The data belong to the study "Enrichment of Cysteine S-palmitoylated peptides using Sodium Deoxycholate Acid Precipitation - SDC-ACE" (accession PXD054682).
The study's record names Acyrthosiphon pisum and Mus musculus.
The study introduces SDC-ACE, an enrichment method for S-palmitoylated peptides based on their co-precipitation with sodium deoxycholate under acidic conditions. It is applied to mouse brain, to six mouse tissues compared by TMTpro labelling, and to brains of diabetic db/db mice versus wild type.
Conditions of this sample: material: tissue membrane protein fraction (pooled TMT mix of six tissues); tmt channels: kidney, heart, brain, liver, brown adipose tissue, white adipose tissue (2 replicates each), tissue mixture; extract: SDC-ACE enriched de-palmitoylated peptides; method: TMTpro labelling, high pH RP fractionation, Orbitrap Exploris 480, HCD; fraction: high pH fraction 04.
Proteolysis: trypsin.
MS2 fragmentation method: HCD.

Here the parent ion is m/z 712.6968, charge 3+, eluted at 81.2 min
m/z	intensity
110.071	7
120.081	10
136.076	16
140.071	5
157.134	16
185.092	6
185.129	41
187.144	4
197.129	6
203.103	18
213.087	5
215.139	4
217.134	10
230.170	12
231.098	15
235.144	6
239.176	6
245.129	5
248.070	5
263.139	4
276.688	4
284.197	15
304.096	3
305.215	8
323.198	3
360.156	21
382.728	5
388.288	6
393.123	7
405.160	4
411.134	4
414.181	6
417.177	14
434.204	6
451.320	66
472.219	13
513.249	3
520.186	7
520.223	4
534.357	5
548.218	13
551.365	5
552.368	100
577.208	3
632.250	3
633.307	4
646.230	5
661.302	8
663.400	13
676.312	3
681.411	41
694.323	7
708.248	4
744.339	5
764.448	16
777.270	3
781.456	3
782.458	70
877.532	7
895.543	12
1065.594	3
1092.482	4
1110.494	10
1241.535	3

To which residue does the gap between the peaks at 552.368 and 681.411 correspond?
Delta = 129.043; match: glutamate (E) (residue mass 129.043).

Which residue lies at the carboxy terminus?
Lysine, written K.

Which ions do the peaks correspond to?
120.081 = Imm-F, 136.076 = Imm-Y, 157.134 = a2, 185.129 = b2, 187.144 = IT-CO internal, 197.129 = IT-H2O internal, 203.103 = TE-CO internal, 213.087 = TE-H2O internal, 215.139 = IT internal, 217.134 = PF-CO internal, 231.098 = TE internal, 235.144 = VY-CO internal, 245.129 = PF internal, 248.070 = SC[Carbamidomethyl] internal, 263.139 = VY internal, 276.688 = y2(2+), 284.197 = b3, 304.096 = DGM internal, 305.215 = whole tag, 360.156 = PFD internal, 382.728 = y4-H2O(2+), 393.123 = YSC[Carbamidomethyl]-H2O internal, 405.160 = C[Carbamidomethyl]PF internal, 411.134 = YSC[Carbamidomethyl] internal, 417.177 = PFDG internal, 451.320 = y1, 520.186 = C[Carbamidomethyl]PFD internal, 534.357 = y2-H2O, 548.218 = PFDGM internal, 552.368 = y2, 661.302 = PFDGMI internal, 663.400 = y3-H2O, 676.312 = b6-H2O, 681.411 = y3, 694.323 = b6, 764.448 = y4-H2O, 782.458 = y4, 877.532 = y5-H2O, 895.543 = y5, 1065.594 = y7-H2O, 1092.482 = b10-H2O, 1110.494 = b10, 1241.535 = b11

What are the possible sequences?
IAVYSC[Carbamidomethyl]PFDGMITETK[TMTpro]
Chance of being right: 99%

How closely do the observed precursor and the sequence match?
By calculation the m/z is 712.6941, which means an error of +3.8 ppm.

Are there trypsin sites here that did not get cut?
None.